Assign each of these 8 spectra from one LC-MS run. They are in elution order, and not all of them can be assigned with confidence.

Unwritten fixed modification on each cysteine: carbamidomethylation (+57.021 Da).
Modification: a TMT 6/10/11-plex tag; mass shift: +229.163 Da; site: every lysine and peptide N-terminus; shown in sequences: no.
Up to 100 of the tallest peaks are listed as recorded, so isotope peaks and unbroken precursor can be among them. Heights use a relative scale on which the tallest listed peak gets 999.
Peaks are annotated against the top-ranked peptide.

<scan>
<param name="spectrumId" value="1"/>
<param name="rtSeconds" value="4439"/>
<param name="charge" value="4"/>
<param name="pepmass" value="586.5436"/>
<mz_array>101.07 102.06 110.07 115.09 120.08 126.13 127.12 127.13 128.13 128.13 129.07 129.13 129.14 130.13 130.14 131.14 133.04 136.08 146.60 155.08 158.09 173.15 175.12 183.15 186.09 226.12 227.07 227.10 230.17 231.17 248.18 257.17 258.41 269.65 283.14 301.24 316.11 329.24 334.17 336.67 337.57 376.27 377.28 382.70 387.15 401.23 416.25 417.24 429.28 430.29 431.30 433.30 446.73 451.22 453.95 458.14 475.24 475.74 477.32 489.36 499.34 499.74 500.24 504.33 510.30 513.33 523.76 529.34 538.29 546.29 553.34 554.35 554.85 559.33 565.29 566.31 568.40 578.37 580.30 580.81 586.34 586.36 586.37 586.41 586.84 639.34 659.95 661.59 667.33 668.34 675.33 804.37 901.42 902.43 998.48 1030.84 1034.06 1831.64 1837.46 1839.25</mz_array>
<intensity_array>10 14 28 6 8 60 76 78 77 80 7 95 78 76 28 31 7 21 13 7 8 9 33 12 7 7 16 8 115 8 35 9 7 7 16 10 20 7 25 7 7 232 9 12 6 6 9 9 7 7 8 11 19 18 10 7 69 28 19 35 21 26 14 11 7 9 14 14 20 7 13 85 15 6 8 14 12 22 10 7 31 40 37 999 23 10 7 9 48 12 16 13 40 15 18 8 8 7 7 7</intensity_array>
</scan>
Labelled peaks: immonium Q (101.07); immonium E (102.06); immonium H (110.07); reporter ion (126.13); reporter ion (127.12); reporter ion (127.13); reporter ion (128.13); reporter ion (128.13); reporter ion (129.13); reporter ion (129.14); reporter ion (130.13); reporter ion (130.14); reporter ion (131.14); y1-NH3 (158.09); y1 (175.12); whole tag (230.17); whole tag 13C (231.17); b4^2 (269.65); internal PQG (283.14); b5^2 (334.17); b6^2 (382.70); b3 (401.23); y3 (417.24); b7^2 (446.73); y7^2 (451.22); b8^2 (475.24); b8^2 13C (475.74); y8^2 (499.74); y8^2 13C (500.24); a4 (510.30); b9^2 (523.76); b4 (538.29); y4 (546.29); b10^2 (580.30); b10^2 13C (580.81); a5 (639.34); b5 (667.33); b5 13C (668.34); y5 (675.33); y6 (804.37); y7 (901.42); y7 13C (902.43); y8 (998.48)
Call: GGGHEPQGPLGQPPEEELER selected as M+1
Reliability: almost certain, 98%
Modifications: only the fixed ones
Cleavages seen: 15 of 19
Protein match: Thyroid receptor-interacting protein 6 (Trip6, Q9Z1Y4)
Species: Mus musculus
Observed mass: 2342.145 Da (M+1 peak)

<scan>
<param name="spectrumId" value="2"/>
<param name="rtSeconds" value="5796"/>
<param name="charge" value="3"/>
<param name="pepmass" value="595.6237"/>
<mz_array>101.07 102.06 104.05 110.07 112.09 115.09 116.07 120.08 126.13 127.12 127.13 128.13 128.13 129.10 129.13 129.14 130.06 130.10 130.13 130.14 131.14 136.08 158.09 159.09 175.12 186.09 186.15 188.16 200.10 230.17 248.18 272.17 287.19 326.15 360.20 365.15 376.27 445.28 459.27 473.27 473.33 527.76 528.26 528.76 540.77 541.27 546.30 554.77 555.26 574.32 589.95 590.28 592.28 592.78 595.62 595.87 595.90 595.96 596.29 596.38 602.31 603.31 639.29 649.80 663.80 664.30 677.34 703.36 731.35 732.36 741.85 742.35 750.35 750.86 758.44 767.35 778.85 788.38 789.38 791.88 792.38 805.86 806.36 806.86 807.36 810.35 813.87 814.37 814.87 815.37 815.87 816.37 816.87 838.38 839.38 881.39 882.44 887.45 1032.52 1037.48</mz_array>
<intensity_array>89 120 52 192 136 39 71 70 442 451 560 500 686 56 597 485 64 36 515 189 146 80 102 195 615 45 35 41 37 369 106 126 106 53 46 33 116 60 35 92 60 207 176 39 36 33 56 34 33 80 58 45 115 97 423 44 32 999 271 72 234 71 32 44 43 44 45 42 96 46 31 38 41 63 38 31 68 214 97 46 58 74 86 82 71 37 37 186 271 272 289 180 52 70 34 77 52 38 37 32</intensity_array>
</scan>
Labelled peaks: no assignments
Call: unidentified
Observed mass: 1783.849 Da

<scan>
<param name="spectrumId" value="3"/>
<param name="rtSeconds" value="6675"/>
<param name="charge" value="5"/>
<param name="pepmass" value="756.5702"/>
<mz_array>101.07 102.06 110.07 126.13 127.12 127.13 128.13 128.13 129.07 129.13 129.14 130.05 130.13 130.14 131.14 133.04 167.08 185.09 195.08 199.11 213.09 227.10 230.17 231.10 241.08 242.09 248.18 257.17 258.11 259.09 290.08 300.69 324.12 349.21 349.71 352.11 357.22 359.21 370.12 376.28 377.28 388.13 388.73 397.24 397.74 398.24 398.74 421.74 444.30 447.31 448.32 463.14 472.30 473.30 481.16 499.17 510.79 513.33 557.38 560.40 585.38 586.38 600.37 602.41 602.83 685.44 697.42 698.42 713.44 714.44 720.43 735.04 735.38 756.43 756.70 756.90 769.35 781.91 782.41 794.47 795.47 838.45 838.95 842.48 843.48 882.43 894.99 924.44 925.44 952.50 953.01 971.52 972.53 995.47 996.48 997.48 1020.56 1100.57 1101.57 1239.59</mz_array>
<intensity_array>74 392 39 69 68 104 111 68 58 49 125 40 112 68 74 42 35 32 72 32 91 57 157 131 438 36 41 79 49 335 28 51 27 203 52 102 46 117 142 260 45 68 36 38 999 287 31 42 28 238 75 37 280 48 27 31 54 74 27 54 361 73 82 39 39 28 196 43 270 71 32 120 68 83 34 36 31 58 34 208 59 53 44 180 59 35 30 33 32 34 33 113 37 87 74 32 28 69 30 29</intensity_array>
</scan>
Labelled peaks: immonium Q (101.07); immonium E (102.06); immonium H (110.07); reporter ion (126.13); reporter ion (127.12); reporter ion (127.13); reporter ion (128.13); reporter ion (128.13); reporter ion (129.13); reporter ion (129.14); reporter ion (130.13); reporter ion (130.14); reporter ion (131.14); internal PS-H2O (167.08); internal PS (185.09); internal PE-CO (199.11); internal DP (213.09); internal PE (227.10); whole tag (230.17); internal EE-CO (231.10); internal EE-H2O (241.08); internal EE-H2O 13C (242.09); y2^2 (257.17); internal QE (258.11); internal EE (259.09); y3^2 (300.69); y4^2 (349.21); y4^2 13C (349.71); internal LSR (357.22); b1 (359.21); internal EEE-H2O (370.12); y1 (376.28); y1 13C (377.28); internal EEE (388.13); y5-H2O^2 (388.73); y5^2 (397.74); y5^2 13C (398.24); y5^2 13C2 (398.74); a2 (444.30); b2 (472.30); b2 13C (473.30); y7^2 (510.79); y2 (513.33); a3 (557.38); b3 (585.38); b3 13C (586.38); y3 (600.37); y9^2 (602.83); a4 (685.44); y4 (697.42); y4 13C (698.42); b4 (713.44); b4 13C (714.44); y12^2 (781.91); y12^2 13C (782.41); y5 (794.47); y5 13C (795.47); y13^2 (838.45); y13^2 13C (838.95); b5 (842.48); b5 13C (843.48); y14^2 (894.99); y15^2 (952.50); y15^2 13C (953.01); b6 (971.52); b6 13C (972.53); y7 (1020.56); b7 (1100.57); b7 13C (1101.57)
Call: ELLQEEEEEEEEEDILSRDPSPEPPSHK selected as M+1
Reliability: highly likely, 90%
Modifications: only the fixed ones
Cleavages seen: 18 of 27
Observed mass: 3777.815 Da (M+1 peak)

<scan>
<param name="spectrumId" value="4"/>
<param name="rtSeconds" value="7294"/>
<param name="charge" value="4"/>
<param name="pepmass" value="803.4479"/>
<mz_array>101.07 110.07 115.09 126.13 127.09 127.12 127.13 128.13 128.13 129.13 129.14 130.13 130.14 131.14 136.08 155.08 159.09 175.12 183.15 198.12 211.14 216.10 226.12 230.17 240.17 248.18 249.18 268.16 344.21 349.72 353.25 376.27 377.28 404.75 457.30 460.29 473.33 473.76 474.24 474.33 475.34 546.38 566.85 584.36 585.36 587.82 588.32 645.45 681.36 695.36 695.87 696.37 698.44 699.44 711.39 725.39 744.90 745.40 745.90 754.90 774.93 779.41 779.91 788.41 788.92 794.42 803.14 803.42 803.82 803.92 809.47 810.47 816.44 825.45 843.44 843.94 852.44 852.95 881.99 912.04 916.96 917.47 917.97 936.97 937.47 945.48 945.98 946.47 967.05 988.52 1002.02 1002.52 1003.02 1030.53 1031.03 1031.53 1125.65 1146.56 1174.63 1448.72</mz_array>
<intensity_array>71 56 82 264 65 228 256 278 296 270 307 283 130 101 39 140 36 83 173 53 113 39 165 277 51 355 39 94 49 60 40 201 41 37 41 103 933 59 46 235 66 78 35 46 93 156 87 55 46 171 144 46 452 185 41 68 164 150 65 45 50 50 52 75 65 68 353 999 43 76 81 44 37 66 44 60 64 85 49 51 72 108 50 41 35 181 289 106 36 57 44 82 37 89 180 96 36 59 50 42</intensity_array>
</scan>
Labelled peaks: immonium Q (101.07); reporter ion (126.13); internal GP-CO (127.09); reporter ion (127.12); reporter ion (127.13); reporter ion (128.13); reporter ion (128.13); reporter ion (129.13); reporter ion (129.14); reporter ion (130.13); reporter ion (130.14); reporter ion (131.14); internal GP (155.08); internal PL-CO (183.15); internal QP-CO (198.12); internal PL (211.14); internal SQ (216.10); internal QP (226.12); whole tag (230.17); internal LGP (268.16); y4^2 (349.72); y1 (376.27); y1 13C (377.28); y2 (473.33); b4^2 (473.76); b2 (474.24); y2 13C (474.33); y8-NH3^2 (566.85); y3-NH3 (584.36); b6^2 (587.82); internal DKD (588.32); b8^2 (695.36); b8^2 13C (695.87); b8^2 13C2 (696.37); y4 (698.44); y4 13C (699.44); b9^2 (744.90); b9^2 13C (745.40); b9^2 13C2 (745.90); b10-H2O^2 (779.41); b10-H2O^2 13C (779.91); b10^2 (788.41); b10^2 13C (788.92); y5-NH3 (809.47); y5-NH3 13C (810.47); b11-H2O^2 (843.44); b11-H2O^2 13C (843.94); b11^2 (852.44); b11^2 13C (852.95); b12^2 (916.96); b12^2 13C (917.47); b12^2 13C2 (917.97); b13-NH3^2 (936.97); b13-NH3^2 13C (937.47); b13^2 (945.48); b13^2 13C (945.98); b13^2 13C2 (946.47); b14^2 (1002.02); b14^2 13C (1002.52); b14^2 13C2 (1003.02); b15^2 (1030.53); b15^2 13C (1031.03); b15^2 13C2 (1031.53); b6 (1174.63)
Call: EDKDLDSQVSQEGLGPLLQPQPK selected as M+2
Reliability: almost certain, 99%
Modifications: only the fixed ones
Cleavages seen: 14 of 22
Protein match: HCLS1-associated protein X-1 (Hax1, O35387)
Species: Mus musculus
Observed mass: 3209.762 Da (M+2 peak)

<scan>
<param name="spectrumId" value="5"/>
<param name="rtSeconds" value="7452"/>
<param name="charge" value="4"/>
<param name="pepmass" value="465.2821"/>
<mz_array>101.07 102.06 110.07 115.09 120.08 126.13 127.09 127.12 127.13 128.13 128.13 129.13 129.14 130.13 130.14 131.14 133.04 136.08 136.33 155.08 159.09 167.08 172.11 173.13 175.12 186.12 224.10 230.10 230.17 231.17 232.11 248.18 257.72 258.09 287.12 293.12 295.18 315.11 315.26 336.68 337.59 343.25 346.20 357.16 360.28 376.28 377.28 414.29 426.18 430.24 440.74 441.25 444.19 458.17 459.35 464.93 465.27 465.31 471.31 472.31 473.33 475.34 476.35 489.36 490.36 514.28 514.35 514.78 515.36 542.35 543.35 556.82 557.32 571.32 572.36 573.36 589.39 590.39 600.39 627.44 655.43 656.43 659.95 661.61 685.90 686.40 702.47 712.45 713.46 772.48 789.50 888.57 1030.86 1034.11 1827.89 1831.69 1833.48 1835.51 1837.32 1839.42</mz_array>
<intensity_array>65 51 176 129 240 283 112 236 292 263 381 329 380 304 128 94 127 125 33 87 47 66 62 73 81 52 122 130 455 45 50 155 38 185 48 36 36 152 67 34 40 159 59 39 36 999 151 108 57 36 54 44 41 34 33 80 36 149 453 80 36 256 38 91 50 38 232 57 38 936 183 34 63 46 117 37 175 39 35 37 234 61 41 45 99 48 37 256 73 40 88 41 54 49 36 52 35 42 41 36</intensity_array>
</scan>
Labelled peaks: reporter ion (126.13); internal GP-CO (127.09); reporter ion (127.12); reporter ion (127.13); reporter ion (128.13); reporter ion (128.13); reporter ion (129.13); reporter ion (129.14); reporter ion (130.13); reporter ion (130.14); reporter ion (131.14); immonium C(cam) (133.04); internal GP (155.08); internal PC-CO (230.10); whole tag (230.17); whole tag 13C (231.17); internal PC (258.09); internal GPC (315.11); a1 (315.26); b1 (343.25); internal PCV (357.16); y1 (376.28); y1 13C (377.28); b2 (414.29); internal PCVS (444.19); b3 (471.31); b3 13C (472.31); y2 (475.34); y2 13C (476.35); a4 (514.35); a4 13C (515.36); b4 (542.35); b4 13C (543.35); y3-NH3 (572.36); y3-NH3 13C (573.36); y3 (589.39); y3 13C (590.39); a5 (627.44); b5 (655.43); b5 13C (656.43); y4 (702.47); b6 (712.45); b6 13C (713.46); y5-NH3 (772.48); y5 (789.50); y6 (888.57)
Call: IAGAIGPCVSLNVK selected as M+1
Reliability: almost certain, 99%
Modifications: only the fixed ones
Cleavages seen: 12 of 13
Protein match: Protein transport protein Sec23B (Sec23b, Q9D662)
Species: Mus musculus
Observed mass: 1857.099 Da (M+1 peak)

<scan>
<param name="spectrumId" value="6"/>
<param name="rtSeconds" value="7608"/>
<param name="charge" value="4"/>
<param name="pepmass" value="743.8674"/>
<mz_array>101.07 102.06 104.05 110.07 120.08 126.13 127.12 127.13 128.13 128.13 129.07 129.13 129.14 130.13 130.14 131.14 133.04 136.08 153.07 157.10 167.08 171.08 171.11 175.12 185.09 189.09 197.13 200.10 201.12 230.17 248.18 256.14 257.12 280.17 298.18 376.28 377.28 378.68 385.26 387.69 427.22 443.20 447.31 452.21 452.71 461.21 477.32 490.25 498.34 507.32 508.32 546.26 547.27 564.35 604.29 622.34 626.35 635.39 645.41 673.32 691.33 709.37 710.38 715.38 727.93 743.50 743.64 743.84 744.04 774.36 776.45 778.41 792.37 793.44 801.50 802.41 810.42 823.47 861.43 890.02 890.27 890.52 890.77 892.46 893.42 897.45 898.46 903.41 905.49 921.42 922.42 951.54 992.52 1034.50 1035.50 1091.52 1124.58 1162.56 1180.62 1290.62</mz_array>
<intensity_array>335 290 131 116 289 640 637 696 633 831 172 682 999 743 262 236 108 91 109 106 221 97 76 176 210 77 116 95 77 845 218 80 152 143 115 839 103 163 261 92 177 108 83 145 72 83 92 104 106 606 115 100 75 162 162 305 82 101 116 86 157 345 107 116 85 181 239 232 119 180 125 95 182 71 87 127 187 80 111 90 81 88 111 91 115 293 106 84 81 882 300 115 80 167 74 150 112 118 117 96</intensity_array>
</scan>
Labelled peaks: immonium Q (101.07); immonium E (102.06); immonium M (104.05); reporter ion (126.13); reporter ion (127.12); reporter ion (127.13); reporter ion (128.13); reporter ion (128.13); reporter ion (129.13); reporter ion (129.14); reporter ion (130.13); reporter ion (130.14); reporter ion (131.14); whole tag (230.17); internal GAQ (257.12); internal PSL-H2O (280.17); internal PSL (298.18); y1 (376.28); y1 13C (377.28); internal PSLE (427.22); b2 (490.25); y2 (507.32); y2 13C (508.32); b4 (604.29); y3 (622.34); b5-H2O (673.32); b5 (691.33); y4 (709.37); y4 13C (710.38); b6-H2O (774.36); b6 (792.37); y5 (810.42); a7 (893.42); y6 (897.45); y6 13C (898.46); b7-H2O (903.41); b7 (921.42); b7 13C (922.42); y7-H2O (992.52); b8 (1034.50); b8 13C (1035.50); b9 (1091.52); y9 (1124.58); b10 (1162.56); b11 (1290.62)
Call: MEGGSTEIGAQMPSLEGGLSTSDMK selected as M+1
Reliability: almost certain, 99%
Modifications: only the fixed ones
Cleavages seen: 16 of 24
Protein match: AHNAK nucleoprotein (Ahnak, E9Q616)
Species: Mus musculus
Observed mass: 2971.440 Da (M+1 peak)

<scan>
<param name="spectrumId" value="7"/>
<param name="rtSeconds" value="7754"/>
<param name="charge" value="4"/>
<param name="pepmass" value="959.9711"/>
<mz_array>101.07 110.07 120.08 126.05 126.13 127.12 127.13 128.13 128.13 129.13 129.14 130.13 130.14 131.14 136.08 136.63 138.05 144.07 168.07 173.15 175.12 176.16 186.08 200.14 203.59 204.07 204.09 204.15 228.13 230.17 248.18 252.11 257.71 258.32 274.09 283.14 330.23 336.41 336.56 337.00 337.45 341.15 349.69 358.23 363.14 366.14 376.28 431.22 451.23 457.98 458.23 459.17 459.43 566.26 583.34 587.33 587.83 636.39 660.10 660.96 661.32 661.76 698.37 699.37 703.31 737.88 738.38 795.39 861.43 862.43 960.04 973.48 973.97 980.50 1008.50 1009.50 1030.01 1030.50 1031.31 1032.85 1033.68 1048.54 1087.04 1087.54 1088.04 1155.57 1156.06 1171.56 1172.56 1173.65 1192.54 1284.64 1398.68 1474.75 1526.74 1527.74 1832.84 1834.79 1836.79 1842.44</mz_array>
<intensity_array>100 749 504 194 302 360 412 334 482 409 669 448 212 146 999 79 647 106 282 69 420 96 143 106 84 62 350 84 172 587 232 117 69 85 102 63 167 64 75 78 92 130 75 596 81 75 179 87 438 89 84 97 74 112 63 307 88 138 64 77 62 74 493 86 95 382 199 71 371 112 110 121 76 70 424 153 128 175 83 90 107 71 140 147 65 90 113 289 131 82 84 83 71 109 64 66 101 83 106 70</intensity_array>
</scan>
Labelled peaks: immonium Q (101.07); immonium H (110.07); immonium F (120.08); reporter ion (126.13); reporter ion (127.12); reporter ion (127.13); reporter ion (128.13); reporter ion (128.13); reporter ion (129.13); reporter ion (129.14); reporter ion (130.13); reporter ion (130.14); reporter ion (131.14); immonium Y (136.08); y1 (175.12); internal LN-CO (200.14); internal LN (228.13); whole tag (230.17); internal HN (252.11); a1 (330.23); internal PQD (341.15); b1 (358.23); y3 (451.23); y4 (566.26); b3 (583.34); y7^2 (587.33); y7^2 13C (587.83); b4 (698.37); b4 13C (699.37); y5 (703.31); y10^2 (737.88); y10^2 13C (738.38); y11^2 (795.39); b5 (861.43); b5 13C (862.43); y14^2 (973.48); y14^2 13C (973.97); a6 (980.50); b6 (1008.50); b6 13C (1009.50); y15^2 (1030.01); y16^2 (1087.04); y16^2 13C (1087.54); y16^2 13C2 (1088.04); y17^2 (1155.57); y17^2 13C (1156.06); b7 (1171.56); b7 13C (1172.56); y7 (1173.65); b8 (1284.64); b9 (1398.68); y10 (1474.75); b10 (1526.74); b10 13C (1527.74)
Call: QPQDYFYLNQHNLNIEDGEDLKHDFER selected as M+1
Reliability: highly likely, 95%
Modifications: only the fixed ones
Cleavages seen: 19 of 26
Protein match: Unconventional myosin-IXb (Myo9b, Q9QY06)
Species: Mus musculus
Observed mass: 3835.855 Da (M+1 peak)

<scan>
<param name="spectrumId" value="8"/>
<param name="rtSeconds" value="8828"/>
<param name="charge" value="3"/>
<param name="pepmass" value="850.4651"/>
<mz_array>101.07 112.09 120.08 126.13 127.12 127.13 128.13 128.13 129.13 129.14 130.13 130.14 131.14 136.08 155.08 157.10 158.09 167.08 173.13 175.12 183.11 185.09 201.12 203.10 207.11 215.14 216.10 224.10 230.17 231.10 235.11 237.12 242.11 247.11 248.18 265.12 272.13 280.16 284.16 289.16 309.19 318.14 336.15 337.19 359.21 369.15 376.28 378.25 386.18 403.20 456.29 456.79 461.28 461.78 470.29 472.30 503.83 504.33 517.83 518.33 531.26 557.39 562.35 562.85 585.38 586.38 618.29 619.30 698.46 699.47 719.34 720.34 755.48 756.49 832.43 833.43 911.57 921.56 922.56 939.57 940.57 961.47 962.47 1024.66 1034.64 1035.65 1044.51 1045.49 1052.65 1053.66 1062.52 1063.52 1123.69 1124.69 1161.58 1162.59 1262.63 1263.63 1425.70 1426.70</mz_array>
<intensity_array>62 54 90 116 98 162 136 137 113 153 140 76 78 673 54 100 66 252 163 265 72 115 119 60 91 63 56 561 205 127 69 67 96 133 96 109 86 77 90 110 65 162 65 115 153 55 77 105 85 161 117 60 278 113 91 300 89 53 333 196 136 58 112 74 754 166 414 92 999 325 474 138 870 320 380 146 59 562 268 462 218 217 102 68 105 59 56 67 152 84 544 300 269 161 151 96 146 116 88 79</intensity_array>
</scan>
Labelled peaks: immonium Q (101.07); immonium R-NH3 (112.09); reporter ion (126.13); reporter ion (127.12); reporter ion (127.13); reporter ion (128.13); reporter ion (128.13); reporter ion (129.13); reporter ion (129.14); reporter ion (130.13); reporter ion (130.14); reporter ion (131.14); immonium Y (136.08); internal GP (155.08); internal PS-CO (157.10); y1-NH3 (158.09); internal PS-H2O (167.08); internal SI-CO (173.13); y1 (175.12); internal SI-H2O (183.11); internal PS (185.09); internal SI (201.12); internal TE-CO (203.10); internal AY-CO (207.11); internal LT (215.14); internal SQ (216.10); internal GPS-H2O (224.10); whole tag (230.17); internal TE (231.10); internal AY (235.11); internal YT-CO (237.12); internal GPS (242.11); internal YT-H2O (247.11); internal YT (265.12); y2-NH3 (272.13); y2 (289.16); internal AYT-H2O (318.14); internal AYT (336.15); b1 (359.21); y3-NH3 (386.18); y3 (403.20); b2 (472.30); y4 (531.26); a3 (557.39); b3 (585.38); b3 13C (586.38); y5 (618.29); y5 13C (619.30); b4 (698.46); b4 13C (699.47); y6 (719.34); y6 13C (720.34); b5 (755.48); b5 13C (756.49); y7 (832.43); y7 13C (833.43); a7 (911.57); b7-H2O (921.56); b7-H2O 13C (922.56); b7 (939.57); b7 13C (940.57); y8 (961.47); y8 13C (962.47); a8 (1024.66); b8-H2O (1034.64); b8-H2O 13C (1035.65); y9-H2O (1044.51); y9-NH3 (1045.49); b8 (1052.65); b8 13C (1053.66); y9 (1062.52); y9 13C (1063.52); b9 (1123.69); b9 13C (1124.69); y10 (1161.58); y10 13C (1162.59); y11 (1262.63); y11 13C (1263.63); y12 (1425.70); y12 13C (1426.70)
Call: ELLLGPSIAYTVTELTSQNNR selected as M+1
Reliability: almost certain, 99%
Modifications: only the fixed ones
Cleavages seen: 19 of 20
Protein match: Conserved oligomeric Golgi complex subunit 3 (Cog3, Q8CI04)
Species: Mus musculus
Observed mass: 2548.373 Da (M+1 peak)

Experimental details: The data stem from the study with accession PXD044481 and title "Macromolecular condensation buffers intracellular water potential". Sample organism: Mus musculus. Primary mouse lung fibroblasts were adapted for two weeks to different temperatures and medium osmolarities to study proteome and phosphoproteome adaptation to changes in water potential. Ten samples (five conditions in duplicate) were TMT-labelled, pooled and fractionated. Experimental condition: material: primary lung fibroblasts; tmt channels: control, hypoosmotic, hyperosmotic, low temperature, high temperature (duplicates) mixed in one run. The protease here was trypsin. These are HCD spectra acquired on Q Exactive.